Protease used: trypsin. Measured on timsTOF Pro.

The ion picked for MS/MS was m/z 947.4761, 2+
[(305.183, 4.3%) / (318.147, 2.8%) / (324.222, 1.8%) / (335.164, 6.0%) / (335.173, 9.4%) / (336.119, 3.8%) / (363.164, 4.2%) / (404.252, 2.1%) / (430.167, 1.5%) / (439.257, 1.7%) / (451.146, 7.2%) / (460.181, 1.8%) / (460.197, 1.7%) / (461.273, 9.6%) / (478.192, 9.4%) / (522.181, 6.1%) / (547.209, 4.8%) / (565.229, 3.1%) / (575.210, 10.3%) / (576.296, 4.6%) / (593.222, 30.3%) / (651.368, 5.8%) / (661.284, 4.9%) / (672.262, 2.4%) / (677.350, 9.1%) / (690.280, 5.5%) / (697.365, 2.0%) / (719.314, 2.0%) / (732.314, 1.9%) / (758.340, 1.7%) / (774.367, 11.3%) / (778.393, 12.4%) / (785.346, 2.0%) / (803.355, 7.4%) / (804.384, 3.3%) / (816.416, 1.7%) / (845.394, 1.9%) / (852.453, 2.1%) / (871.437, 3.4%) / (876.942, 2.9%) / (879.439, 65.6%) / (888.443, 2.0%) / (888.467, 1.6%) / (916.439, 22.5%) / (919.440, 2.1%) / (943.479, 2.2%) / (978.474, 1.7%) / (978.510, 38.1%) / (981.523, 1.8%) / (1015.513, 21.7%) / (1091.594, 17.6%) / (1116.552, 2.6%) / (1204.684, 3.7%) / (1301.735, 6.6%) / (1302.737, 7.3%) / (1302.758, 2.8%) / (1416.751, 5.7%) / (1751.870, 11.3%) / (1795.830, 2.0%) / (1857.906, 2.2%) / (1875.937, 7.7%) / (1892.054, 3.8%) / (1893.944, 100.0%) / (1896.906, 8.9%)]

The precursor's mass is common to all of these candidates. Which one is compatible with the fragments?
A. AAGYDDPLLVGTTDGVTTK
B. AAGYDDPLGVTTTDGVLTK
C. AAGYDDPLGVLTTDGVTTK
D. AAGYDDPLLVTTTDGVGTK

The answer is D. Matched fragment ions of the b and y series: 15 for A, 11 for B, 11 for C and 22 for D.

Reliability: 0.99
Ion assignments: 1893.944 (prec); 879.439 (y9); 978.510 (y10); 593.222 (b6); 916.439 (b9); 1015.513 (b10); 1091.594 (y11); 778.393 (y8); 1751.870 (y17); 575.210 (b6-H2O); 461.273 (y5); 335.173 (a4); 478.192 (b5); 677.350 (y7); 803.355 (b8); 1302.737 (y13 iso1); 451.146 (int GYDD); 1301.735 (y13); 651.368 (y13²⁺); 1416.751 (y14); 690.280 (b7); 576.296 (y6); 305.183 (y3); 363.164 (b4); 336.119 (int GYD); 1204.684 (y12); 565.229 (a6); 1116.552 (b11); 672.262 (b7-H2O); 404.252 (y4); 785.346 (b8-H2O); 888.443 (a9); 460.181 (b5-H2O); 439.257 (int DPLL)